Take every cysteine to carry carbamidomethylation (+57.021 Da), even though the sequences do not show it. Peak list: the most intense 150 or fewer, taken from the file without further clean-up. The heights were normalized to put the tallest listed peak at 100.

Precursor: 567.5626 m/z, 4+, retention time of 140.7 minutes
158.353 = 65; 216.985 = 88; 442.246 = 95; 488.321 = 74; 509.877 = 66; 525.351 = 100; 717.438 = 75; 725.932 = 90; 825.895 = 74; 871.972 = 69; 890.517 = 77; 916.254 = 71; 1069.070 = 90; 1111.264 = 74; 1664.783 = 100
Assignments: [(525.35, "y4"), (725.93, "y12 2+"), (890.52, "y15 2+")]
Top candidate: MNLESEIEALKEELIHLKK
Chance of being right: 0.60
Alternative assignments: other (0.40)
Precursor neutral mass: 2266.221 Da

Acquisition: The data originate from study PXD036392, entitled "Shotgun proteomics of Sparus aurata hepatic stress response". Material from Sparus aurata was analysed. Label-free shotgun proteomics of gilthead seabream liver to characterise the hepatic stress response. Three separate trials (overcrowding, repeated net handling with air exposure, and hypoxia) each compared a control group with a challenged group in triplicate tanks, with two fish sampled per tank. Sample details: material: liver; trial: overcrowding; time: 54 days. Digested with trypsin. Spectra were acquired on Q Exactive.